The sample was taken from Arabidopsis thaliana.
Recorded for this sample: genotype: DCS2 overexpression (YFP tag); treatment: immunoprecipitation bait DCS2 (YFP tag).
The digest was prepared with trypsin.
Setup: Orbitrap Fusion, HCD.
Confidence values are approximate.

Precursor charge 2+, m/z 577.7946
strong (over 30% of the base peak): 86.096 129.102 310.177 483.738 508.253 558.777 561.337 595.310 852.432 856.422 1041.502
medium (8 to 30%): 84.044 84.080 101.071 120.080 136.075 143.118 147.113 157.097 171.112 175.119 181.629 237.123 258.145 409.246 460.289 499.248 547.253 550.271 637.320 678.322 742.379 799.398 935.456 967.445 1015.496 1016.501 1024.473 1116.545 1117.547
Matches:
- IGQGGFGEVYK, 50%
- LGQGGFGEVYK, 50%
Mass alone cannot separate the I and L versions.
Assignments for the leading candidate: 147.113 (y1); 310.177 (y2); 409.246 (y3); 595.310 (y5); 742.379 (y6); 799.398 (y7); 856.422 (y8); 1041.502 (y10); 171.112 (b2); 129.102 (y1-18); 967.445 (y9-17); 483.738 (y9-18(2+)); 1024.473 (y10-17); 143.118 (a2); 84.044 (E-18 immonium); 84.080 (K-17 immonium); 86.096 (L/I immonium); 101.071 (Q immonium); 120.080 (F immonium); 136.075 (Y immonium)